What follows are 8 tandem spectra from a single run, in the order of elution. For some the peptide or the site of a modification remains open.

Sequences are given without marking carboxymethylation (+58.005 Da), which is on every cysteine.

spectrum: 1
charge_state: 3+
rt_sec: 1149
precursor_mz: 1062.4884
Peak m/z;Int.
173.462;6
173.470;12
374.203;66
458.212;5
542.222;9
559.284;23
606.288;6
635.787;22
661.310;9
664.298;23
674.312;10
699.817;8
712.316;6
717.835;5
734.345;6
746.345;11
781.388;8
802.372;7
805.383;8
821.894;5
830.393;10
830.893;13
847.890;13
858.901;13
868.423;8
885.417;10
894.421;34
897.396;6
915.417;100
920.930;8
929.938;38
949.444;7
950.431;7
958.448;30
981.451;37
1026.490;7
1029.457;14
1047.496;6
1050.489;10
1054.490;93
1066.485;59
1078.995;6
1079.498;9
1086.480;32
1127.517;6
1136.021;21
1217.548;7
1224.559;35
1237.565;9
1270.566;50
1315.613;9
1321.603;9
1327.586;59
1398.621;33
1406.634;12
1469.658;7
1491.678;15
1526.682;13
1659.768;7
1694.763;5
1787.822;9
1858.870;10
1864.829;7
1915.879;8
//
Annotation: none made
Peptide matches: not identified

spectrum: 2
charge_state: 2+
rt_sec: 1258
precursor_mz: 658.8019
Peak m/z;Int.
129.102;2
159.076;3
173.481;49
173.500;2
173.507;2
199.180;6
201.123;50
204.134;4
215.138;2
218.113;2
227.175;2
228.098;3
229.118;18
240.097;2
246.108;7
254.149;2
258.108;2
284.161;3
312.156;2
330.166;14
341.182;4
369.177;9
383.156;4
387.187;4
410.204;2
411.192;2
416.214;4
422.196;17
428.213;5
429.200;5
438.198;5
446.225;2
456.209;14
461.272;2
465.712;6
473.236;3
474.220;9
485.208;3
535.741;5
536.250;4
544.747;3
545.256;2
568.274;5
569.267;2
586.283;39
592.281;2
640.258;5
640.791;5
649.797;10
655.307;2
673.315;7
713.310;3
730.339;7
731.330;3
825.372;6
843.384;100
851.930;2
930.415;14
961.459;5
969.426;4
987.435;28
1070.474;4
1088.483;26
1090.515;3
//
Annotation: none made
Peptide matches: not identified

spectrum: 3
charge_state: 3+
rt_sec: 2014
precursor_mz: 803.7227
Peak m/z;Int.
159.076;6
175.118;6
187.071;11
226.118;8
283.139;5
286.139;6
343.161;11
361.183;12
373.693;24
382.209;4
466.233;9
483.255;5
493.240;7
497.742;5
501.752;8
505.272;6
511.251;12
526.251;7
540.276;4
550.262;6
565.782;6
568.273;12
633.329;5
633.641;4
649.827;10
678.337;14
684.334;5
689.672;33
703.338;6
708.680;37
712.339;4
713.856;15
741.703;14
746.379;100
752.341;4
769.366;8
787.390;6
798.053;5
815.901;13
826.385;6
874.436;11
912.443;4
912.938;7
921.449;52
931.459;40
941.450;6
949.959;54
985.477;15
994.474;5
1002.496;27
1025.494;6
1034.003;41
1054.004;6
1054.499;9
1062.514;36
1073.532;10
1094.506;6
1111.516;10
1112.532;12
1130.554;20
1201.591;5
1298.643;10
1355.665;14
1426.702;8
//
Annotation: none made
Peptide matches: none found

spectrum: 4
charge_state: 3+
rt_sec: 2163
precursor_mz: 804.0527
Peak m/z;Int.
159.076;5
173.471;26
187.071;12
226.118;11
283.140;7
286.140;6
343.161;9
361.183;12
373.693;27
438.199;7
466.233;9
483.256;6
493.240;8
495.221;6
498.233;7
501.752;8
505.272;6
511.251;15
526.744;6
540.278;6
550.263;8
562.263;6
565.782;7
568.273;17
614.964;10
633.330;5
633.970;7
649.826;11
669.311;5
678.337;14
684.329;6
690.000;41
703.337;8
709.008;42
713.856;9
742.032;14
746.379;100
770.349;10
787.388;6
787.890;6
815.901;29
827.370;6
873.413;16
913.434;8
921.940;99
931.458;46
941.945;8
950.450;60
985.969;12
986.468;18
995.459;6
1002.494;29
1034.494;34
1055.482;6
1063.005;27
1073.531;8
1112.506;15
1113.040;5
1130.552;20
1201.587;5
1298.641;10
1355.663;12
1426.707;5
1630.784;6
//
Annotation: none made
Peptide matches: unassigned

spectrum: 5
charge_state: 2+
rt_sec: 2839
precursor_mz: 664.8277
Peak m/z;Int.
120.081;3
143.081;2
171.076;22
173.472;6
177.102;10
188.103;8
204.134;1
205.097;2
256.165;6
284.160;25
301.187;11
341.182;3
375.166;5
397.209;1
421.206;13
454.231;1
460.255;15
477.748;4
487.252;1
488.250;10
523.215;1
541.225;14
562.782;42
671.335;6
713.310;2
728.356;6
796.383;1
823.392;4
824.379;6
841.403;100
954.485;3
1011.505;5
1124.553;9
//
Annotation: none made
Peptide matches: unknown

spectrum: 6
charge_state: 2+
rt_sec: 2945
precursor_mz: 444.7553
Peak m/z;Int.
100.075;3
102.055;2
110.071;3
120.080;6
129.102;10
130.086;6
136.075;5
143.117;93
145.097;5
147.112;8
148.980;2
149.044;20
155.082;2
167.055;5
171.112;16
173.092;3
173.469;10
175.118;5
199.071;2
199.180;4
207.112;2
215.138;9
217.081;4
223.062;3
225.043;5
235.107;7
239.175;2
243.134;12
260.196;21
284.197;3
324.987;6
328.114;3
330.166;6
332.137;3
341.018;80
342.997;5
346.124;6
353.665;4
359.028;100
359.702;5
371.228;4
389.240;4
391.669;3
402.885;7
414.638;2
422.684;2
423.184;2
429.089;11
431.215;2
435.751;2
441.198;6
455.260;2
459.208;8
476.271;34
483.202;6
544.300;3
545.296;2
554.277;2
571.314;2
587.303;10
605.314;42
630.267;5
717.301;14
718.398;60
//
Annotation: 147.112 is y1 | 260.196 is y2 | 389.240 is y3 | 476.271 is y4 | 605.314 is y5 | 718.398 is y6 | 359.702 is y6^2 | 171.112 is b2 | 284.197 is b3 | 129.102 is y1-18 | 130.086 is y1-17 | 371.228 is y3-18 | 587.303 is y5-18 | 143.117 is a2 | 435.751 is precursor-18^2 | 199.071 is ES-18 internal | 215.138 is LE-28 internal | 217.081 is ES internal | 243.134 is LE internal | 328.114 is ESE-18 internal | 330.166 is LES internal | 346.124 is ESE internal | 459.208 is LESE internal | 102.055 is Imm-E
Peptide matches: {"GLLESELK": 0.95}

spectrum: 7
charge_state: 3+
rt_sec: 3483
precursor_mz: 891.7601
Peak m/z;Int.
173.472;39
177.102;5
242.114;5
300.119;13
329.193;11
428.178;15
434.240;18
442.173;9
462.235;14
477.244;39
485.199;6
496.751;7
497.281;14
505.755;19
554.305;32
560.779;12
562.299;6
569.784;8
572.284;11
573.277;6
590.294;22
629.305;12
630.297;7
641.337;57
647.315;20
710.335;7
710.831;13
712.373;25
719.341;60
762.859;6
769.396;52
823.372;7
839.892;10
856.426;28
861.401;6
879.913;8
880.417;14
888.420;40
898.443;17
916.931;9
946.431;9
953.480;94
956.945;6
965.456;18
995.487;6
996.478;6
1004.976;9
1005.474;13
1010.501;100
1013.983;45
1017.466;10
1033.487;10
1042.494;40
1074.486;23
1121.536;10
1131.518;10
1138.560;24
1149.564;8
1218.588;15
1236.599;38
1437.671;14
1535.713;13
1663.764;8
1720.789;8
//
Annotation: none made
Peptide matches: not identified

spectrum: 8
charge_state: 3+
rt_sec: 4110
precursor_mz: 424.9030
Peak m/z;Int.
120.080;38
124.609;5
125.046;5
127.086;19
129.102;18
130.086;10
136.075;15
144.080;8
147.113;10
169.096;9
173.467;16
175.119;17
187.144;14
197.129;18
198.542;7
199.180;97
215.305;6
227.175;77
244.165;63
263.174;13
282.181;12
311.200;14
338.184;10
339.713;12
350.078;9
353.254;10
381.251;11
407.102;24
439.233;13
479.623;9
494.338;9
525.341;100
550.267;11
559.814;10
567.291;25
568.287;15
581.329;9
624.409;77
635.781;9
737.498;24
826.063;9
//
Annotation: none made
Peptide matches: not identified

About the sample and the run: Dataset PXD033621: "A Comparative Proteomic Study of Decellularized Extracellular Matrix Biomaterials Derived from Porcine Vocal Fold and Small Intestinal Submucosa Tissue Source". The sample was sourced from Sus scrofa. Conditions of this sample: material: vocal fold; treatment: native (not decellularized). Proteins were digested with trypsin. Instrument = Orbitrap Fusion.